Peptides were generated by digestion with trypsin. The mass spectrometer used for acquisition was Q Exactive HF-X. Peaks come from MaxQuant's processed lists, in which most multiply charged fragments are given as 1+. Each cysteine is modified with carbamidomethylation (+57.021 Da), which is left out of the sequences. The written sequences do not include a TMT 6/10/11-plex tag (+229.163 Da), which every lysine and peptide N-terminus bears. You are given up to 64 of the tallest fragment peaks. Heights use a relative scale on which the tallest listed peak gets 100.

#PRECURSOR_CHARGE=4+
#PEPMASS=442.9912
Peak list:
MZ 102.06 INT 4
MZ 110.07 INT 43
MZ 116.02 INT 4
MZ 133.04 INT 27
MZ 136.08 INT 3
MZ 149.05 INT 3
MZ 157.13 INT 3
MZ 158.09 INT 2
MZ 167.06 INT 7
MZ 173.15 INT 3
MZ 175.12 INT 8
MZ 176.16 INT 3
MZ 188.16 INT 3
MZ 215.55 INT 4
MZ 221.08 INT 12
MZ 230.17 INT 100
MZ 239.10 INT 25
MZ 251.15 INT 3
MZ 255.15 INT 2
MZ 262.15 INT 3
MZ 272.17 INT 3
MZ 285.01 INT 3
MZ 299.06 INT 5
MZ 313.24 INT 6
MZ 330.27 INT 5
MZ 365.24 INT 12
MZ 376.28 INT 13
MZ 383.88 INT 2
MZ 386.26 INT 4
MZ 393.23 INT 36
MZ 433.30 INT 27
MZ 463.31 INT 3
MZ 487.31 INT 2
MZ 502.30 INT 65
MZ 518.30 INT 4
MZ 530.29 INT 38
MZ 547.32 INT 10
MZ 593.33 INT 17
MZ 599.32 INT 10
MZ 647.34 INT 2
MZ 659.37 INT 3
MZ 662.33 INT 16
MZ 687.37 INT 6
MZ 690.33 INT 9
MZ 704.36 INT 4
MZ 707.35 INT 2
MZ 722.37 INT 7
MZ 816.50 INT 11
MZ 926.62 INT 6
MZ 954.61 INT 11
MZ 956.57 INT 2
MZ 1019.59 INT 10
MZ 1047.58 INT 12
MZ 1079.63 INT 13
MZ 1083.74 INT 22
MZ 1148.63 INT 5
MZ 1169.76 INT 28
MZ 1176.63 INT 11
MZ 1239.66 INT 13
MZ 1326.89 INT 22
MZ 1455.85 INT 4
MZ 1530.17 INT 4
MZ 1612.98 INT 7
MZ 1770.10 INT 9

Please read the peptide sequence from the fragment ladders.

Neutral mass 1767.936 Da (precursor m/z 442.9912, 4+).

Starting from water plus a proton (19.018), the y series reads from the C-terminus:
y1 376.28: +357.26 = K(+229.16)
y2 433.30: +57.02 = G
y3 593.33: +160.03 = C(+57.02)
y4 722.37: +129.04 = E
y5 1079.63: +357.26 = K(+229.16)
y6 1239.66: +160.03 = C(+57.02)
Whole peptide (MH+) minus the last y ion: 529.28 = a gap that may be H + Y, or N + W, after taking off the terminal +229.16 (this step gives no order)

b series (read from the N-terminus; start 1.007, a proton):
b1 393.23: +392.22 = Y with the terminal +229.16
b2 530.29: +137.06 = H
b3 690.33: +160.04 = C(+57.02)
b4 1047.58: +357.25 = K(+229.16)
b5 1176.63: +129.05 = E
Gap between the last b ion and the whole peptide (MH+, less water): 574.30 = residues left unassigned

We match the spectrum to YHCKECGK, calculated mass 1767.937 Da.

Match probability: 0.99
Peak annotations: {"376.28": "y1", "433.30": "y2", "593.33": "y3", "722.37": "y4", "1079.63": "y5", "1239.66": "y6", "393.23": "b1", "530.29": "b2", "690.33": "b3", "1047.58": "b4", "1176.63": "b5", "704.36": "y4-H2O", "365.24": "a1", "502.30": "a2", "662.33": "a3", "1019.59": "a4", "1148.63": "a5", "487.31": "int(KE)", "518.30": "int(CK)", "647.34": "int(CKE)", "102.06": "immonium E", "110.07": "immonium H", "133.04": "immonium C(cam)", "136.08": "immonium Y", "230.17": "whole tag"}